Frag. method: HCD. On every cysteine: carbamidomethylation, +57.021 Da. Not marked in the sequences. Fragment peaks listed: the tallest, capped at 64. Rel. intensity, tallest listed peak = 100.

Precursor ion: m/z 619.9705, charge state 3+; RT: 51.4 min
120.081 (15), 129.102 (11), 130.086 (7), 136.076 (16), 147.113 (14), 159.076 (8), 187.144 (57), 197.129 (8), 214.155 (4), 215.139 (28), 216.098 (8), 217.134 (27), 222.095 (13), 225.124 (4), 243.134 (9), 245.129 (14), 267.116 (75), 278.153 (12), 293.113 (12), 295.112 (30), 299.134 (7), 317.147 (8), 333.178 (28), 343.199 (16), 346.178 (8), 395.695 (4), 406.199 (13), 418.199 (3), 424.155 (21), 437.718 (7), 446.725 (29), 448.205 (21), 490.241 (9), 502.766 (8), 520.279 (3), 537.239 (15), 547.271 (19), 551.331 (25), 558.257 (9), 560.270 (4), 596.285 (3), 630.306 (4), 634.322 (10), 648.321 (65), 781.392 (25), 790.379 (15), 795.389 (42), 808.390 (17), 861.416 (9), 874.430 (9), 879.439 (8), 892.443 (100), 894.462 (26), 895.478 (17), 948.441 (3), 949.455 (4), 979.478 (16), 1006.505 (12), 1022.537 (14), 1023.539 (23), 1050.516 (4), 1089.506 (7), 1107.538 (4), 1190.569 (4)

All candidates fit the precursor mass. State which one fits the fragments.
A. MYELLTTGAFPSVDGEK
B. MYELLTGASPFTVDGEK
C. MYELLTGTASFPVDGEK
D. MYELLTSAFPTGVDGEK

Choose B, MYELLTGASPFTVDGEK. Series b and y, matched ions: 9 for A, 16 for B, 11 for C and 9 for D.

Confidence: 99%
Identified fragments: 120.081: immonium F, 129.102: y1-H2O, 130.086: y1-NH3, 136.076: immonium Y, 147.113: y1, 159.076: internal TG, 187.144: internal LT-CO, 197.129: internal LT-H2O, 215.139: internal LT, 216.098: internal GAS, 217.134: internal PF-CO, 225.124: internal EL-H2O, 243.134: internal EL, 245.129: internal PF, 267.116: a2, 293.113: internal YE, 295.112: b2, 317.147: internal TGAS, 333.178: y3, 343.199: internal LTGA, 346.178: internal PFT, 406.199: internal YEL, 424.155: b3, 437.718: y8-H2O 2+, 446.725: y8 2+, 448.205: y4, 490.241: y9 2+, 537.239: b4, 547.271: y5, 560.270: internal PFTVD, 596.285: y12-NH3 2+, 630.306: y6-H2O, 648.321: y6, 790.379: b7-H2O, 795.389: y7, 808.390: b7, 861.416: b8-H2O, 874.430: y8-H2O, 892.443: y8, 979.478: y9, 1050.516: y10, 1107.538: y11, 1190.569: y12-H2O